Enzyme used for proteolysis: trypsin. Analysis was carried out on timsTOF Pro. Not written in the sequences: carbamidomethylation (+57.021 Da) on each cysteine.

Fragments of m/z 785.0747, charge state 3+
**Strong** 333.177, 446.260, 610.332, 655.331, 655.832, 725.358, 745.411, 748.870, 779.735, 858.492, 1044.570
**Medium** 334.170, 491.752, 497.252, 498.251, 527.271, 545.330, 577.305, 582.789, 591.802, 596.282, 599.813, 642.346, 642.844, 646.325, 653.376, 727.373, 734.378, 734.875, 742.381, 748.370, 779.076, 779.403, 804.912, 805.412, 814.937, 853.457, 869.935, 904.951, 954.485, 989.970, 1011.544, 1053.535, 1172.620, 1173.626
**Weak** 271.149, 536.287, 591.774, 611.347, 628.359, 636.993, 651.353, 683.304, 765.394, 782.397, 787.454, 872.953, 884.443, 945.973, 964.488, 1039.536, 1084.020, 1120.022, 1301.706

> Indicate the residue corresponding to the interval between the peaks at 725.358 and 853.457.
The distance between the peaks is 128.099, which fits the residue mass of lysine (K), 128.095.

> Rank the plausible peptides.
RNPELDKEAQQWIEAVIGEK
Match probability: 0.99
Close rivals: n/a

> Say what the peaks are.
858.492 y8+, 779.735 prec-NH3+++ isotope, 745.411 y7+, 1044.570 y9+, 333.177 y3+, 655.832 b11++ isotope, 655.331 b11++, 725.358 b6+, 610.332 b5+, 446.260 y4+, 491.752 b8++, 954.485 b16++, 779.403 prec-NH3+++, 748.370 b12++, 805.412 b13++ isotope, 582.789 b10-NH3++, 527.271 b9++, 904.951 b15++, 853.457 b7+, 742.381 y13-NH3++, 646.325 b11-H2O++, 804.912 b13++, 779.076 prec-H2O+++, 545.330 y5+, 497.252 b4+, 1053.535 b9+, 814.937 y14++, 964.488 b8-H2O+, 1039.536 b18++, 271.149 b2+, 945.973 b16-NH3++

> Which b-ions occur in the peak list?
b2, b4, b5, b6, b7, b8, b9, b11, b12, b13, b15, b16 and b18.

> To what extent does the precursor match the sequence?
Using the theoretical m/z of 785.0764, one obtains an error of -2.2 ppm.

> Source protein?
Calponin-homology (CH) domain-containing protein (EDS130_LOCUS12131, A0A814CUG7, Adineta ricciae), residues 344 to 363 (not unique: other genes encoding it, 5).